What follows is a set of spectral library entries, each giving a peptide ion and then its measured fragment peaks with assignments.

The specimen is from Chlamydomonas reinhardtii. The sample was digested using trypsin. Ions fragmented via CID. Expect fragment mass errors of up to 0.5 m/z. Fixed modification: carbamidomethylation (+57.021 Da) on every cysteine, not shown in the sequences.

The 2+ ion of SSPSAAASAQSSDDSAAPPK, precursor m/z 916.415
#1 341.24	200 (y3)
#2 775.84	87
#3 799.25	72
#4 800.28	95 (y8)
#5 801.40	122
#6 809.66	95
#7 810.68	91
#8 818.11	152
#9 819.84	99
#10 820.86	120
#11 829.54	320 (y18^2)
#12 840.30	91
#13 848.78	85
#14 849.64	71
#15 852.75	80
#16 857.07	84
#17 857.77	94
#18 858.50	153 (b10)
#19 859.46	74 (b10 M+1)
#20 866.72	82
#21 867.50	174
#22 868.29	154
#23 869.45	83
#24 870.70	79
#25 871.77	133
#26 872.73	102
#27 875.90	75
#28 876.85	105
#29 878.71	116
#30 879.86	297
#31 880.79	276
#32 882.55	82
#33 883.87	201
#34 886.98	116
#35 888.05	208
#36 888.91	92
#37 890.01	107
#38 891.19	113
#39 895.89	211
#40 896.92	425
#41 897.79	811
#42 898.57	999
#43 899.54	228
#44 900.96	78
#45 901.97	151
#46 903.08	73
#47 903.98	124
#48 905.82	83
#49 906.72	88
#50 974.49	152 (y10)
#51 975.47	116 (y10 M+1)
#52 1055.76	74
#53 1085.68	108
#54 1102.53	118 (y11)
#55 1158.60	87
#56 1164.68	74
#57 1173.57	112 (y12)
#58 1260.68	200 (y13)
#59 1261.70	90 (y13 M+1)
#60 1331.65	117 (y14)
#61 1473.74	87 (y16)
#62 1474.70	140 (b17-NH3)
#63 1491.67	183 (b17)
#64 1492.72	126 (b17 M+1)
Confidence: 99%

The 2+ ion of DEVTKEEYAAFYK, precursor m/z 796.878
#1 245.17	77 (b2)
#2 310.20	113 (y2)
#3 445.26	113 (b4)
#4 457.22	148 (y3)
#5 528.30	148 (y4)
#6 574.81	122 (y9^2)
#7 597.15	61
#8 599.39	149 (y5)
#9 625.33	326 (y10^2)
#10 625.98	133
#11 665.59	78
#12 675.02	466 (y11^2)
#13 678.63	147
#14 679.45	128
#15 684.07	149
#16 697.92	155
#17 702.39	150 (b6)
#18 715.01	67
#19 722.43	72
#20 730.53	261 (y12-H2O^2)
#21 731.49	137
#22 732.38	125
#23 733.39	71
#24 739.58	624 (y12^2)
#25 752.39	113
#26 753.30	67
#27 756.59	60
#28 761.29	90
#29 762.37	305 (y6)
#30 763.36	84 (y6 M+1)
#31 768.40	68
#32 769.46	83
#33 775.63	115
#34 778.39	627
#35 779.37	497
#36 784.44	93
#37 787.09	132
#38 788.15	491 (p-H2O^2)
#39 811.54	67
#40 831.39	102 (b7)
#41 860.56	63
#42 882.54	64
#43 891.45	357 (y7)
#44 892.40	187 (y7 M+1)
#45 914.72	76
#46 940.52	65
#47 994.56	82 (b8)
#48 1002.50	92 (y8-H2O)
#49 1020.49	999 (y8)
#50 1021.46	414 (y8 M+1)
#51 1065.46	82 (b9)
#52 1079.79	61
#53 1136.56	220 (b10)
#54 1137.53	86 (b10 M+1)
#55 1148.63	352 (y9)
#56 1149.57	200 (y9 M+1)
#57 1249.64	495 (y10)
#58 1250.62	224 (y10 M+1)
#59 1283.59	246 (b11)
#60 1284.61	131 (b11 M+1)
#61 1348.71	70 (y11)
#62 1366.72	77
#63 1446.66	94 (b12)
#64 1447.63	67 (b12 M+1)
Confidence: 99%

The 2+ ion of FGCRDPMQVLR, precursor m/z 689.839
#1 357.20	17
#2 496.92	32
#3 507.90	19
#4 509.00	33
#5 515.45	21 (y4)
#6 521.32	36 (b4)
#7 539.39	60
#8 546.43	24
#9 550.43	812
#10 564.35	50
#11 574.11	31
#12 574.94	25
#13 579.44	21
#14 602.39	17
#15 607.42	34
#16 608.30	17
#17 614.71	17
#18 616.36	18
#19 619.29	61 (b5-NH3)
#20 620.29	17 (b5-NH3 M+1)
#21 633.53	28
#22 635.41	36
#23 636.30	835 (b5)
#24 637.29	195 (b5 M+1)
#25 644.53	67
#26 645.45	21
#27 654.52	25
#28 668.85	37
#29 669.80	17
#30 671.41	57
#31 672.43	93
#32 673.35	32
#33 674.45	34
#34 677.45	18
#35 680.61	62
#36 681.51	173
#37 725.49	17
#38 726.33	32 (y6-NH3)
#39 730.64	23
#40 731.56	19
#41 743.47	999 (y6)
#42 744.45	288 (y6 M+1)
#43 766.54	20
#44 771.84	19
#45 810.55	17
#46 840.51	48 (y7-H2O)
#47 841.48	32
#48 858.44	73 (y7)
#49 859.50	28 (y7 M+1)
#50 860.55	40
#51 864.35	30 (b7)
#52 883.68	21
#53 992.37	38 (b8)
#54 993.44	20 (b8 M+1)
#55 1001.55	17
#56 1002.56	22
#57 1051.40	18
#58 1063.43	18
#59 1091.50	46 (b9)
#60 1092.49	17 (b9 M+1)
#61 1176.57	27 (a10)
#62 1177.57	18
#63 1204.59	98 (b10)
#64 1205.57	49 (b10 M+1)
Confidence: 99%

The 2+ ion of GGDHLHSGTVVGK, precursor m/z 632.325
#1 303.20	39 (y3)
#2 367.06	35 (b4)
#3 452.17	78 (a5)
#4 472.13	53
#5 480.19	135 (b5)
#6 481.24	69
#7 517.71	217 (y10^2)
#8 518.32	91
#9 526.82	48
#10 530.50	43
#11 534.95	42
#12 535.88	66
#13 536.87	80
#14 542.01	39
#15 546.97	57
#16 550.33	48
#17 560.08	82
#18 562.68	68
#19 568.39	45
#20 570.79	32
#21 571.74	32
#22 572.90	46
#23 579.46	37
#24 581.31	53
#25 587.57	43
#26 588.52	57
#27 593.69	46
#28 595.78	133
#29 596.75	144
#30 598.07	39
#31 599.20	84 (b6-H2O)
#32 600.81	55
#33 602.06	31
#34 604.14	101 (y12^2)
#35 605.46	39
#36 606.43	33
#37 608.75	37
#38 611.90	123
#39 612.89	134
#40 613.87	999
#41 614.88	771
#42 617.33	125 (b6)
#43 618.60	39
#44 620.47	57
#45 621.55	34
#46 623.05	574 (p-H2O^2)
#47 623.79	264
#48 625.98	58
#49 647.40	82 (y7)
#50 649.77	78
#51 650.68	92
#52 697.10	32
#53 699.36	31
#54 704.19	44
#55 742.31	34
#56 784.45	293 (y8)
#57 785.43	104 (y8 M+1)
#58 897.57	69 (y9)
#59 943.47	53 (b10-H2O)
#60 961.42	68 (b10)
#61 962.48	44 (b10 M+1)
#62 1060.52	174 (b11)
#63 1061.57	94 (b11 M+1)
#64 1117.67	39 (b12)
Confidence: 99%